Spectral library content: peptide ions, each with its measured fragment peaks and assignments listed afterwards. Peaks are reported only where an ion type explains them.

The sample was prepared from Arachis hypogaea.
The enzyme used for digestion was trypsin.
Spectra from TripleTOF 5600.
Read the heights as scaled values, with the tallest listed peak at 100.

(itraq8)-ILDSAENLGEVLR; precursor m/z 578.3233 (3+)
158.090	11	y1-NH3
175.121	34	y1
229.117	19	internal-LD
271.173	14	y2-NH3
305.210	23	intact tag
387.272	31	y3
390.297	20	a1
418.296	100	b1
531.378	28	b2
573.329	89	y5
646.412	46	b3
686.415	19	y6
715.424	26	b4-H2O
733.428	27	b4
800.459	45	y7
804.478	19	b5
912.466	9	y8-NH3
929.511	17	y8
933.528	17	b6
1000.554	10	y9
1047.547	29	b7
How sure: 99%

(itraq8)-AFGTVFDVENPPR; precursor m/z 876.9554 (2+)
175.119	21	y1
305.210	31	intact tag
351.211	18	y3-H2O
369.231	32	y3
376.249	100	b1
466.238	16	y4-NH3
483.265	39	y4
495.318	22	a2
523.315	21	b2
681.375	21	b4
711.390	61	y6
780.449	24	b5
1042.569	23	b7
1230.620	43	y11
1270.644	26	b9
1377.669	45	y12
1384.694	23	b10
How sure: 99%